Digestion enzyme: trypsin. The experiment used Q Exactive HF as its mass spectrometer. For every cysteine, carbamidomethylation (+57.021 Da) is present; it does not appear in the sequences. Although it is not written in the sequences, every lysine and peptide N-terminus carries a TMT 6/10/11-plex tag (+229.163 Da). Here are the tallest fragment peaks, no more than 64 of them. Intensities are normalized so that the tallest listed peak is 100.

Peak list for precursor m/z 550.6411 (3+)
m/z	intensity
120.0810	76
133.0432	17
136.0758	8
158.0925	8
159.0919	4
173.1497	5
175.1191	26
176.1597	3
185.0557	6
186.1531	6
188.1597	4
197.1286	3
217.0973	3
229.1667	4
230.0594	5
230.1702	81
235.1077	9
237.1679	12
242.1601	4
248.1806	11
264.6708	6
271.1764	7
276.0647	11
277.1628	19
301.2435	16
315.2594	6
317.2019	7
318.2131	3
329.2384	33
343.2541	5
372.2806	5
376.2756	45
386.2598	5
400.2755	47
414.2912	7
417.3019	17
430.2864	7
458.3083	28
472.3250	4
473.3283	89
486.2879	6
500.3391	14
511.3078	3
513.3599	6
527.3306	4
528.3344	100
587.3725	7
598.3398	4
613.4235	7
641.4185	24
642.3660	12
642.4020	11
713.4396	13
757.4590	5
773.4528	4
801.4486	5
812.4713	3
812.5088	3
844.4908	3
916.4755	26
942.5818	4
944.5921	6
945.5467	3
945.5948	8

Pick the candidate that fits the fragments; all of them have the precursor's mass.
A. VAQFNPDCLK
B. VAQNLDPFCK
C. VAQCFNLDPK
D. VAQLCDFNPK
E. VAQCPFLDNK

Option D: VAQLCDFNPK. Matching the b and y ions to the spectrum gives 4 for A, 5 for B, 6 for C, 10 for D and 4 for E.

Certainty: 99%
Peak annotations: immonium F (120.0810); immonium C(cam) (133.0432); tag ion (230.1702); y2^2 (237.1679); internal CD (276.0647); a1 (301.2435); b1 (329.2384); a2 (372.2806); y1 (376.2756); b2 (400.2755); y2 (473.3283); a3 (500.3391); b3-NH3 (511.3078); b3 (528.3344); y3 (587.3725); a4 (613.4235); b4 (641.4185); a5 (773.4528); b5 (801.4486); b6 (916.4755)